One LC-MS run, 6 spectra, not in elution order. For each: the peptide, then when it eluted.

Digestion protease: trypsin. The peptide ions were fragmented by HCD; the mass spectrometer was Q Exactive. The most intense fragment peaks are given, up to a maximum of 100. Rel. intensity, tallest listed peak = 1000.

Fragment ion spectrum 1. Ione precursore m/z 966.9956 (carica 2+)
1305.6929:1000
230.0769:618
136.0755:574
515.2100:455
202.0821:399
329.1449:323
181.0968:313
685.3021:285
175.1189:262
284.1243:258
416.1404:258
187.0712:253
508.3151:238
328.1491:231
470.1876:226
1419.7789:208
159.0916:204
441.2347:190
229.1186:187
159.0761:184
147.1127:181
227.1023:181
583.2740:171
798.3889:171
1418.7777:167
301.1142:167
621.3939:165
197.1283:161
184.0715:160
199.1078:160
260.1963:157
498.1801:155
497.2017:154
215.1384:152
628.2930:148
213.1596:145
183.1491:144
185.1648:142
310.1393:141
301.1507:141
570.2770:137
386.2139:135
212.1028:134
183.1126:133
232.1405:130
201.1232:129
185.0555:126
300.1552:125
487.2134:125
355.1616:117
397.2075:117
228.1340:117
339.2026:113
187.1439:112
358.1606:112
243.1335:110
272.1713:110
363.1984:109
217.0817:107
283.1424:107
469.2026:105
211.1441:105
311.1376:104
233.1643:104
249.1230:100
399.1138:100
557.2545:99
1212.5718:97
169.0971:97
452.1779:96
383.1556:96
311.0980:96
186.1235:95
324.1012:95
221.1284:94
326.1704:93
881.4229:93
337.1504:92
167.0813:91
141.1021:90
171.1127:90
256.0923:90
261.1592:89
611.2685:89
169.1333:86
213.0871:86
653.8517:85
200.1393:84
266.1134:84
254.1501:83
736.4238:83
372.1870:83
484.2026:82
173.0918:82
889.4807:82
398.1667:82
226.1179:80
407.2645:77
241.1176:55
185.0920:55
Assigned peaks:
147.1127 → y1
260.1963 → y2
407.2645 → y3
508.3151 → y4
621.3939 → y5
736.4238 → y6
1305.6929 → y11
1418.7777 → y12
187.0712 → b2
301.1142 → b3
416.1404 → b4
515.2100 → b5
628.2930 → b6
399.1138 → b4-NH3
497.2017 → b5-H2O
498.1801 → b5-NH3
611.2685 → b6-NH3
159.0761 → a2
487.2134 → a5
310.1393 → internal-PTE-H2O
328.1491 → internal-PTE
329.1449 → internal-NN(deam)V
358.1606 → internal-IED
441.2347 → internal-LPTE
570.2770 → internal-PTEIE
685.3021 → internal-PTEIED
1419.7789 → y12 13C
Matches:
1) DANN(deam)VLPTEIEDITFLK (highly likely, 90%)
2) DAN(deam)NVLPTEIEDITFLK (less likely, 5%)
The site of the modification is ambiguous.
Eluted at 58.8 min

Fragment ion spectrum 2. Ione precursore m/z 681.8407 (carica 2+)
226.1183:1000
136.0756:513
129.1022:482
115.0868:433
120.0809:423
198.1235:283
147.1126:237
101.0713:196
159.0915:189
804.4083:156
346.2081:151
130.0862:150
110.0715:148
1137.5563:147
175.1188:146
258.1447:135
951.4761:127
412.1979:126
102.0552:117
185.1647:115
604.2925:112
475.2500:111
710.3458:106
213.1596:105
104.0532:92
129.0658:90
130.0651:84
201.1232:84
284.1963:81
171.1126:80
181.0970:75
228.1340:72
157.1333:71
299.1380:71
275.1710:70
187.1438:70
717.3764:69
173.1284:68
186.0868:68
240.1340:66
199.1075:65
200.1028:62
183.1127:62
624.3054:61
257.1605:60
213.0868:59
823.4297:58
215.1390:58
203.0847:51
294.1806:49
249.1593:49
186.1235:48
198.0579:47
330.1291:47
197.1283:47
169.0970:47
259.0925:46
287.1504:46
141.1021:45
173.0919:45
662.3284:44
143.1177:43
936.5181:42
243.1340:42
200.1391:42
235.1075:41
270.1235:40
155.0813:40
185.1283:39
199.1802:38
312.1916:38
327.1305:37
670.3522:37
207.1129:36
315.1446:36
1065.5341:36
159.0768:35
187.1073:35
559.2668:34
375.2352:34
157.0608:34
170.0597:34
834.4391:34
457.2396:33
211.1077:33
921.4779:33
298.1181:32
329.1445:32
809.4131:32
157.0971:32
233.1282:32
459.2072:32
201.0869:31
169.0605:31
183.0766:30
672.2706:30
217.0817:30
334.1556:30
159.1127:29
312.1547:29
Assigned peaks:
147.1126 → y1
275.1710 → y2
346.2081 → y3
475.2500 → y4
604.2925 → y5
717.3764 → y6
804.4083 → y7
951.4761 → y8
1137.5563 → y9
226.1183 → b2
412.1979 → b3
559.2668 → b4
129.1022 → y1-H2O
130.0862 → y1-NH3
257.1605 → y2-H2O
258.1447 → y2-NH3
457.2396 → y4-H2O
624.3054 → y10-H2O²⁺
198.1235 → a2
329.1445 → internal-EAQ
330.1291 → internal-EEA
459.2072 → internal-SIEE
101.0713 → Q immonium
102.0552 → E immonium
120.0809 → F immonium
159.0915 → W immonium
Matches:
1) PQWFSIEEAQK (almost certain, 99%)
Eluted at 27.5 min

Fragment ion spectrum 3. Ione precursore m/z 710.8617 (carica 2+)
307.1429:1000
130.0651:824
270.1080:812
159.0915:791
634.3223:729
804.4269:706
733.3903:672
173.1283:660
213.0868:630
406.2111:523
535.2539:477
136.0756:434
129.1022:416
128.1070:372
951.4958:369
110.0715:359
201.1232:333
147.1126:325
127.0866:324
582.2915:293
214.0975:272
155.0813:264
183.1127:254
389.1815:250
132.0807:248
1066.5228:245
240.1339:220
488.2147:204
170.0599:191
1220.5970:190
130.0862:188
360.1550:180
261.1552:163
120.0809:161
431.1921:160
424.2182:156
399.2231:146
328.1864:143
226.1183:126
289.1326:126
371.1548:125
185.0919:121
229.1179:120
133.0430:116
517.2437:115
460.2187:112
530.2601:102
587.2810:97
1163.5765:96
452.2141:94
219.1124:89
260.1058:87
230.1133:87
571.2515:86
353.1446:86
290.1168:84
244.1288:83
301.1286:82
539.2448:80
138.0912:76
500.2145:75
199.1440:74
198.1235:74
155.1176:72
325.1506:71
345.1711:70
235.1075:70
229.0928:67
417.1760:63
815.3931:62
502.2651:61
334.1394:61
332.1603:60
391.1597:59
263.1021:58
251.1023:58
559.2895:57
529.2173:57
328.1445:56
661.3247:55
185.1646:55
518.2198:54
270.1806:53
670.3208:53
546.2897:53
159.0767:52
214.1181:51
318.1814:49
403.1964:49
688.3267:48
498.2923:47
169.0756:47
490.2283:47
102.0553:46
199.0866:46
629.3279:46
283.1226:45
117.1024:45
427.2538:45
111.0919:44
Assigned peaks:
147.1126 → y1
307.1429 → y2
406.2111 → y3
535.2539 → y4
634.3223 → y5
733.3903 → y6
804.4269 → y7
951.4958 → y8
1066.5228 → y9
1163.5765 → y10
582.2915 → y10²⁺
1220.5970 → y11
661.3247 → y12²⁺
201.1232 → b2
688.3267 → b7
129.1022 → y1-H2O
130.0862 → y1-NH3
289.1326 → y2-H2O
290.1168 → y2-NH3
389.1815 → y3-NH3
517.2437 → y4-H2O
183.1127 → b2-H2O
240.1339 → b3-H2O
452.2141 → b5-H2O
670.3208 → b7-H2O
173.1283 → a2
127.0866 → internal-GP-CO
155.0813 → internal-GP
159.0767 → internal-TG
185.0919 → internal-PD-CO
199.1440 → internal-VV
213.0868 → internal-PD
219.1124 → internal-FA
229.1179 → internal-VE
235.1075 → internal-DF-CO
260.1058 → internal-VC(cam)
263.1021 → internal-DF
270.1080 → internal-GPD
270.1806 → internal-AVV
318.1814 → internal-FAV
328.1864 → internal-VVE
334.1394 → internal-DFA
360.1550 → internal-PDF
371.1548 → internal-TGPD
399.2231 → internal-AVVE
417.1760 → internal-GPDF
427.2538 → internal-VVEV
431.1921 → internal-PDFA
488.2147 → internal-VEVC(cam)
530.2601 → internal-PDFAV
629.3279 → internal-PDFAVV
102.0553 → E immonium
120.0809 → F immonium
133.0430 → C(cam) immonium
Matches:
1) VTGPDFAVVEVC(cam)K (almost certain, 99%)
Eluted at 26.3 min

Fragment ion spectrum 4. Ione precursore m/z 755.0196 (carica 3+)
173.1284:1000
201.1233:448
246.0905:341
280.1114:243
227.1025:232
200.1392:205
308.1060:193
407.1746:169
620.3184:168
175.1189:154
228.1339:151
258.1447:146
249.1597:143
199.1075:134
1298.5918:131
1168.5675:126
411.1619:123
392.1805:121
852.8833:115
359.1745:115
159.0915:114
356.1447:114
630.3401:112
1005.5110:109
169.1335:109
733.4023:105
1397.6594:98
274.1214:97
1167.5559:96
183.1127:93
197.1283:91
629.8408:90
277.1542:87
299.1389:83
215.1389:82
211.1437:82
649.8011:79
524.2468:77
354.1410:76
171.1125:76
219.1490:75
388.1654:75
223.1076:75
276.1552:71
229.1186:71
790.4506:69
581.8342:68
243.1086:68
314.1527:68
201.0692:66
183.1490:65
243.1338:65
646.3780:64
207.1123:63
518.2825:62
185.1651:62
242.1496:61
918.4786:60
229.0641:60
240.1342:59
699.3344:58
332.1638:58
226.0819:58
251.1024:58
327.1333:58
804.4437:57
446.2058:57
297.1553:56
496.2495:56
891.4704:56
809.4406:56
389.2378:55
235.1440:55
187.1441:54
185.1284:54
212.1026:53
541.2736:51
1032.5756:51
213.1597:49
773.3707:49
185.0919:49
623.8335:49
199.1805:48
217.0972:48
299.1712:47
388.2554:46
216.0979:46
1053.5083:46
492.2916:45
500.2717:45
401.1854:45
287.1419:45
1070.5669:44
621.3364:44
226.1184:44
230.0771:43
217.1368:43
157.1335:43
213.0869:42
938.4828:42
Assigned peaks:
276.1552 → y2
389.2378 → y3
518.2825 → y4
646.3780 → y5
809.4406 → y6
938.4828 → y7
1053.5083 → y8
1167.5559 → y9
1298.5918 → y10
649.8011 → y10²⁺
1397.6594 → y11
699.3344 → y11²⁺
852.8833 → y13²⁺
201.1233 → b2
332.1638 → b3
446.2058 → b4
258.1447 → y2-H2O
500.2717 → y4-H2O
183.1127 → b2-H2O
314.1527 → b3-H2O
173.1284 → a2
359.1745 → internal-LMN
388.1654 → internal-NIC(cam)
407.1746 → internal-C(cam)FV
1168.5675 → y9 13C
Matches:
1) SLMNIC(cam)FVMNDEYKELEK (almost certain, 99%)
Eluted at 39.6 min

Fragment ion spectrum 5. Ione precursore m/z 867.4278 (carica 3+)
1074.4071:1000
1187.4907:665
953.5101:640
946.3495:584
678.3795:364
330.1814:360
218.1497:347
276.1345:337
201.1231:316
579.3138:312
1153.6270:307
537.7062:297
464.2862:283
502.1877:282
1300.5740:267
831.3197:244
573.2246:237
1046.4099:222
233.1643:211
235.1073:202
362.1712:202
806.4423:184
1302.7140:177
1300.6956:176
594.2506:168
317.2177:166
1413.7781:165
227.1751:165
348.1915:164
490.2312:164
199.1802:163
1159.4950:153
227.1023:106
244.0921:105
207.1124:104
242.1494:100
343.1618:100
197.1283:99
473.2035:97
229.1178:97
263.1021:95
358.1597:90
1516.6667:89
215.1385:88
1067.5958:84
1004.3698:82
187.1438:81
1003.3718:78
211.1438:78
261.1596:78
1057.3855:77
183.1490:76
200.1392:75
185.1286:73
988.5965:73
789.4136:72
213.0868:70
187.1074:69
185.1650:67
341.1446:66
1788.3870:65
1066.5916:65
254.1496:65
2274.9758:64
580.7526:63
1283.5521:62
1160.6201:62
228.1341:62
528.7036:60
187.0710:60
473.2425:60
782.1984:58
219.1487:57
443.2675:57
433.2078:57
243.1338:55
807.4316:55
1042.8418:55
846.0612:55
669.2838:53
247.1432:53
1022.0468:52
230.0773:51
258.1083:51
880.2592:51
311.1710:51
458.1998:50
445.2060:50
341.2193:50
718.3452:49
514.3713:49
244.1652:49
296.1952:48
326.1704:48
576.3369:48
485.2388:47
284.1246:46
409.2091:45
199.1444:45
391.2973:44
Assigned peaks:
218.1497 → y2
317.2177 → y3
464.2862 → y4
579.3138 → y5
678.3795 → y6
806.4423 → y7
953.5101 → y8
1066.5916 → y9
1153.6270 → y10
1300.6956 → y11
1413.7781 → y12
458.1998 → b4
573.2246 → b5
831.3197 → b8
946.3495 → b9
1003.3718 → b10
502.1877 → b10²⁺
1074.4071 → b11
537.7062 → b11²⁺
1187.4907 → b12
594.2506 → b12²⁺
1300.5740 → b13
200.1392 → y2-H2O
201.1231 → y2-NH3
789.4136 → y7-NH3
1057.3855 → b11-NH3
528.7036 → b11-H2O²⁺
1283.5521 → b13-NH3
1516.6667 → b15-H2O
1046.4099 → a11
1159.4950 → a12
185.1286 → internal-AI
199.1802 → internal-IL-CO
207.1124 → internal-FS-CO
219.1487 → internal-FV-CO
227.1751 → internal-IL
228.1341 → internal-QV
230.0773 → internal-NN(deam)
233.1643 → internal-LF-CO
235.1073 → internal-FS
242.1494 → internal-GAI
244.0921 → internal-N(deam)GA
247.1432 → internal-FV
261.1596 → internal-LF
263.1021 → internal-DF
276.1345 → internal-FQ
330.1814 → internal-LFS-H2O
343.1618 → internal-QVD
348.1915 → internal-LFS
362.1712 → internal-VDF
433.2078 → internal-DFVA
490.2312 → internal-FQVD
1004.3698 → b10 13C
1067.5958 → y9 13C
Matches:
1) ARDDDSGNN(deam)GAILFSIFQVDFVAK (almost certain, 98%)
Eluted at 62.6 min

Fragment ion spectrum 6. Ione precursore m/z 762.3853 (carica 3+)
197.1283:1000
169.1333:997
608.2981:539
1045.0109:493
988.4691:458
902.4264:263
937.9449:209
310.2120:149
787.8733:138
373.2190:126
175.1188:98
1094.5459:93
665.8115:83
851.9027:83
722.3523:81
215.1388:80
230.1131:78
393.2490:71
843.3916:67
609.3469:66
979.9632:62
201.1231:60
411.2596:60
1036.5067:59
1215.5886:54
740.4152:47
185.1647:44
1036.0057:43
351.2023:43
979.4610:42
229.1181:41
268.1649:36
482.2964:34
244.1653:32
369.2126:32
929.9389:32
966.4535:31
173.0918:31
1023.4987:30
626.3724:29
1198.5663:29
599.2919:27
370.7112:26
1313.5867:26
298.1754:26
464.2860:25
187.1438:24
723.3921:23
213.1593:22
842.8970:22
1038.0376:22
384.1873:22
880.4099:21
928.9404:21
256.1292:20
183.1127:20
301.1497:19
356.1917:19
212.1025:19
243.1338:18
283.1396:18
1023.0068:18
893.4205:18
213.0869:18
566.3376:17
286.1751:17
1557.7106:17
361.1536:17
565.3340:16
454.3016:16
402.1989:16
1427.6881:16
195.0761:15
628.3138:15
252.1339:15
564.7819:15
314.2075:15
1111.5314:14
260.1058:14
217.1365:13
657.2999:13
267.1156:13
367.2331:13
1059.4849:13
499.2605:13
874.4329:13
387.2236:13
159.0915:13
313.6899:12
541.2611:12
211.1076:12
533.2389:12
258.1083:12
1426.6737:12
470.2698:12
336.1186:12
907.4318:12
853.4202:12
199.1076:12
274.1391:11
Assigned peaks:
175.1188 → y1
373.2190 → y3
626.3724 → y5
313.6899 → y5²⁺
740.4152 → y6
370.7112 → y6²⁺
499.2605 → y8²⁺
564.7819 → y9²⁺
1215.5886 → y10
608.2981 → y10²⁺
665.8115 → y11²⁺
722.3523 → y12²⁺
787.8733 → y13²⁺
851.9027 → y14²⁺
902.4264 → y15²⁺
937.9449 → y16²⁺
988.4691 → y17²⁺
1045.0109 → y18²⁺
1094.5459 → y19²⁺
197.1283 → b2
310.2120 → b3
411.2596 → b4
482.2964 → b5
356.1917 → y3-NH3
609.3469 → y5-NH3
723.3921 → y6-NH3
1111.5314 → y9-NH3
1198.5663 → y10-NH3
599.2919 → y10-H2O²⁺
1313.5867 → y11-NH3
657.2999 → y11-NH3²⁺
1426.6737 → y12-NH3
1557.7106 → y13-NH3
842.8970 → y14-H2O²⁺
843.3916 → y14-NH3²⁺
893.4205 → y15-H2O²⁺
928.9404 → y16-H2O²⁺
979.4610 → y17-H2O²⁺
979.9632 → y17-NH3²⁺
1036.0057 → y18-H2O²⁺
1036.5067 → y18-NH3²⁺
393.2490 → b4-H2O
464.2860 → b5-H2O
565.3340 → b6-H2O
169.1333 → a2
454.3016 → a5
173.0918 → internal-TA
185.1647 → internal-VI-CO
187.1438 → internal-IT-CO
199.1076 → internal-PT
201.1231 → internal-LD-CO
212.1025 → internal-NP
213.1593 → internal-VI
215.1388 → internal-IT
229.1181 → internal-LD
230.1131 → internal-TQ
256.1292 → internal-TAT-H2O
258.1083 → internal-QE
260.1058 → internal-QM
268.1649 → internal-ITA-H2O
274.1391 → internal-TAT
283.1396 → internal-ATQ-H2O
286.1751 → internal-ITA
301.1497 → internal-ATQ
314.2075 → internal-VIT
361.1536 → internal-TQM
387.2236 → internal-ITAT
402.1989 → internal-TATQ
1427.6881 → y12-NH3 13C
Matches:
1) PVITATQMLDSMQENPRPTR (almost certain, 99%)
Eluted at 26.9 min